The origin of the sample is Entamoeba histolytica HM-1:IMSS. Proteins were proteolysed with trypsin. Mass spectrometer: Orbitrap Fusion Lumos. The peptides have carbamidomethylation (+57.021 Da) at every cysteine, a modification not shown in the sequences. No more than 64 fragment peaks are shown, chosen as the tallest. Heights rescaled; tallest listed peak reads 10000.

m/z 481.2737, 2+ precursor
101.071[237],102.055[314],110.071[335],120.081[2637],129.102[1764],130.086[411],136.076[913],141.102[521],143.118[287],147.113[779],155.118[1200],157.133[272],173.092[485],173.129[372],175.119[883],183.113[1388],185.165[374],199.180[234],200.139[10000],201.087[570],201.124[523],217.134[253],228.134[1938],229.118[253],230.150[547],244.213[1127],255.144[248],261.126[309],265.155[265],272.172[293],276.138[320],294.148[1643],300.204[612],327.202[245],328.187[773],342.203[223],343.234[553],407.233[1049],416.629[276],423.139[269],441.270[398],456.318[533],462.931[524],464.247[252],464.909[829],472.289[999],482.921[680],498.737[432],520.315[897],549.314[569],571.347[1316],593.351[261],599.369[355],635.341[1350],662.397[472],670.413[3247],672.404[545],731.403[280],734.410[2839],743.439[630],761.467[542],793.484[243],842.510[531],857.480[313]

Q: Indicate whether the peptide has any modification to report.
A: Yep: oxidation on M7.

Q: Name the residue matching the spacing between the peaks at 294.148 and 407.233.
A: They sit 113.085 apart, and that matches leucine or isoleucine (L/I) (residue mass 113.084).

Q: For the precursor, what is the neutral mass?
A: The value is 960.533 Da, the product of (m/z − 1.00728) and 2.

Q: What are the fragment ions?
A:
147.113,y1
294.148,y2
407.233,y3
520.315,y4
635.341,y5
734.410,y6
228.134,b2
327.202,b3
129.102,y1-H2O
130.086,y1-NH3
230.150,y2-CH4SO
276.138,y2-H2O
343.234,y3-CH4SO
456.318,y4-CH4SO
571.347,y5-CH4SO
670.413,y6-CH4SO
200.139,a2
328.187,internal-IVD
342.203,internal-DIL
441.270,internal-IVDI

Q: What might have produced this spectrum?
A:
* NIVDILM[Oxidation]K - 0.99

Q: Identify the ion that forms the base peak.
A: Peak m/z 200.139 -> a2: the first 2 residues (NI), charge 1+, minus CO.

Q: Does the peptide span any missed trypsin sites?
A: The peptide contains none.